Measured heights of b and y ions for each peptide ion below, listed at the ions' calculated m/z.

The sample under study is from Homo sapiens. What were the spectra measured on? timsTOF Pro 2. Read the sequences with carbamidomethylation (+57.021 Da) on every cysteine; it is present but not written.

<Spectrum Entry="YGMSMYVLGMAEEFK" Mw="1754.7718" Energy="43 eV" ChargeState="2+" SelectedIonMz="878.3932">
<peak_mz>221.092 352.133 423.224 439.165 552.266 570.205 623.304 733.268 754.344 811.365 832.337 924.450 945.421 1023.518 1186.581 1317.622 1404.654</peak_mz>
<h>99.37 37.18 53.22 69.24 57.03 14.10 91.65 69.87 39.75 54.49 43.58 100.00 45.51 41.02 76.90 70.51 43.58</h>
<annotation>"b2" "b3" "y3" "b4" "y4" "b5" "y5" "b6" "y6" "y7" "b7" "y8" "b8" "y9" "y10" "y11" "y12"</annotation>
</Spectrum>

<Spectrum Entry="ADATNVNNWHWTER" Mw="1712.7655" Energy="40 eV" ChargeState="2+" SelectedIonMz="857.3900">
<peak_mz>359.156 405.209 473.199 572.267 591.289 728.347 914.427 986.433 1028.470 1123.492 1142.513 1241.581 1309.571 1355.624</peak_mz>
<h>90.09 68.46 75.68 81.10 100.00 66.65 84.67 27.93 49.56 76.56 85.60 45.95 71.19 36.94</h>
<annotation>"b4" "y3" "b5" "b6" "y4" "y5" "y6" "b9" "y7" "b10" "y8" "y9" "b11" "y10"</annotation>
</Spectrum>

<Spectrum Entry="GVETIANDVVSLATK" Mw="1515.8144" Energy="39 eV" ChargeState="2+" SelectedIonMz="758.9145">
<peak_mz>286.140 387.187 432.282 500.271 519.314 571.309 618.382 685.352 717.451 800.378 832.477 899.447 946.520 998.515 1017.557 1085.547 1130.642 1231.689</peak_mz>
<h>39.55 52.25 83.59 7.46 64.16 60.45 54.49 26.86 57.47 39.55 52.98 41.80 100.00 17.16 93.26 41.80 45.53 30.59</h>
<annotation>"b3" "b4" "y4" "b5" "y5" "b6" "y6" "b7" "y7" "b8" "y8" "b9" "y9" "b10" "y10" "b11" "y11" "y12"</annotation>
</Spectrum>

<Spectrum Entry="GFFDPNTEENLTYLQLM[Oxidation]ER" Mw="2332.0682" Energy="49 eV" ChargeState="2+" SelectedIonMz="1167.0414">
<peak_mz>304.162 352.166 451.197 467.193 564.245 564.281 678.288 692.340 779.336 805.424 908.378 968.487 1037.421 1069.535 1182.619 1264.548 1296.662 1365.596 1425.704</peak_mz>
<h>41.72 87.45 91.99 100.00 38.28 48.00 28.56 29.15 47.44 47.44 38.28 41.14 24.00 42.85 32.57 49.71 28.56 37.13 44.58</h>
<annotation>"y2" "b3" "y3" "b4" "b5" "y4" "b6" "y5" "b7" "y6" "b8" "y7" "b9" "y8" "y9" "b11" "y10" "b12" "y11"</annotation>
</Spectrum>

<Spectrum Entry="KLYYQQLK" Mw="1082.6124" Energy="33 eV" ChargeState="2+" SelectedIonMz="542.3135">
<peak_mz>260.197 388.255 405.250 516.314 679.377 696.372 824.430 842.441 955.525</peak_mz>
<h>77.05 58.25 14.12 36.47 34.11 28.83 55.86 99.41 100.00</h>
<annotation>"y2" "y3" "b3" "y4" "y5" "b5" "b6" "y6" "y7"</annotation>
</Spectrum>

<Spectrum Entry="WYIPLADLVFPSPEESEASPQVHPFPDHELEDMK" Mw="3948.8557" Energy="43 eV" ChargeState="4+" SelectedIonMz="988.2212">
<peak_mz>350.150 463.234 557.248 560.287 673.371 744.408 764.349 859.435 901.408 953.444 972.519 1071.587 1097.000 1161.521 1218.656 1226.042 1274.568 1297.134 1366.611</peak_mz>
<h>100.00 60.40 13.64 68.85 17.53 50.00 29.22 59.72 30.52 53.91 77.93 57.13 33.76 46.09 35.06 39.60 42.85 78.56 42.21</h>
<annotation>"b2" "b3" "y9²⁺" "b4" "b5" "b6" "y6" "b7" "y7" "y16²⁺" "b8" "b9" "y19²⁺" "y20²⁺" "b10" "y21²⁺" "y22²⁺" "b23²⁺" "y24²⁺"</annotation>
</Spectrum>

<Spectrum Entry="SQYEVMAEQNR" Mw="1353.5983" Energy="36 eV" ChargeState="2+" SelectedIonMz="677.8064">
<peak_mz>216.098 289.162 379.161 417.220 508.204 546.263 607.272 617.300 738.313 748.341 809.350 847.409 938.392 976.452 1066.451 1139.515</peak_mz>
<h>15.59 6.76 14.16 11.79 26.15 21.25 11.72 39.99 5.02 100.00 3.80 48.68 2.90 38.06 2.32 47.51</h>
<annotation>"b2" "y2" "b3" "y3" "b4" "y4" "b5" "y5" "b6" "y6" "b7" "y7" "b8" "y8" "b9" "y9"</annotation>
</Spectrum>

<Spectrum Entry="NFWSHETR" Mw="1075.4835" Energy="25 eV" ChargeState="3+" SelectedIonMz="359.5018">
<peak_mz>271.638 276.167 315.154 401.169 405.209 408.193 481.728 542.268 629.300 815.379</peak_mz>
<h>30.05 18.88 33.52 23.13 93.36 57.96 30.59 100.00 34.30 37.50</h>
<annotation>"y4²⁺" "y2" "y5²⁺" "b6²⁺" "y3" "y6²⁺" "y7²⁺" "y4" "y5" "y6"</annotation>
</Spectrum>